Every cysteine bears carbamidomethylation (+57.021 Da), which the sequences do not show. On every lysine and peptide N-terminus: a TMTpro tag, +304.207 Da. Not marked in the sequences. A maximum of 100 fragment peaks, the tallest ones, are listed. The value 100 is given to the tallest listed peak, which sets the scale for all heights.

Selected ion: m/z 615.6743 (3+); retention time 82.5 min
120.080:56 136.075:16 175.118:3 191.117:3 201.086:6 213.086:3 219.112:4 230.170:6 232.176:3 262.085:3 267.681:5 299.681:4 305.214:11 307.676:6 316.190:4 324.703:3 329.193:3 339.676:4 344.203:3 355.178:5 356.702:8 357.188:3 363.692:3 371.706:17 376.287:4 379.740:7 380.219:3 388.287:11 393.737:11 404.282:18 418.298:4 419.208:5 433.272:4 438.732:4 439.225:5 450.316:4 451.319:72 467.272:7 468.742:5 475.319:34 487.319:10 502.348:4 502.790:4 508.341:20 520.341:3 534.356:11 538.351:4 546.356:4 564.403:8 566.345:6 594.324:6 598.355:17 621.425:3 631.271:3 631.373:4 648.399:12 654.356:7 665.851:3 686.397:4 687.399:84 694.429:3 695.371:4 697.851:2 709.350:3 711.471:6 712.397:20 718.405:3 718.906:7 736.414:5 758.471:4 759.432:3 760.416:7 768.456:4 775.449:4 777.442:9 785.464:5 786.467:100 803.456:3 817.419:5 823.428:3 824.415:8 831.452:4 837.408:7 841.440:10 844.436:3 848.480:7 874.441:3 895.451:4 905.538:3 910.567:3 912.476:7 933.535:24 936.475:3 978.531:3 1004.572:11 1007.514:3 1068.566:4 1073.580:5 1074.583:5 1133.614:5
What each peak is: 451.319 = y1+; 598.355 = y2+; 299.681 = y2++; 712.397 = y3+; 356.702 = y3++; 841.440 = y4+; 912.476 = y5+; 404.282 = b1+; 475.319 = b2+; 687.399 = b4+; 786.467 = b5+; 933.535 = b6+; 1004.572 = b7+; 1133.614 = b8+; 534.356 = y2-CH4SO+; 267.681 = y2-CH4SO++; 648.399 = y3-CH4SO+; 695.371 = y3-NH3+; 324.703 = y3-CH4SO++; 777.442 = y4-CH4SO+; 823.428 = y4-H2O+; 824.415 = y4-NH3+; 848.480 = y5-CH4SO+; 895.451 = y5-NH3+; 768.456 = b5-H2O+; 376.287 = a1+; 758.471 = a5+; 905.538 = a6+; 191.117 = internal FA-CO; 201.086 = internal AE; 213.086 = internal PD; 219.112 = internal FA; 262.085 = internal NM[Oxidation]; 120.080 = imm. F; 305.214 = cleaved tag
Possible identities: {"VAPDVFAENM[Oxidation]K": "high"}
Modifications: oxidation on M10; Molecular formula: C70[13C]14H135N15[15N]4O24S; Calculated mass: 1843.9999 Da; Matched intensity: 63%; Bonds covered: 9 of 10; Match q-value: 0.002; From protein: Hydroxymethylglutaryl-CoA synthase, cytoplasmic (HMGCS1, Q01581); Specificity: one end was not made by the enzyme; Stretches of unproven order: P3-D4

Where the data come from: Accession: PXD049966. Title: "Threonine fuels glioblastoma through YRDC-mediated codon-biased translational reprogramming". Sample: Homo sapiens. Experimental condition: strain: GSC456; material: glioblastoma stem cells; health: glioblastoma; fraction: 04. Proteolysis was carried out with trypsin. Mass spectrometer Orbitrap Fusion Lumos, fragmentation HCD.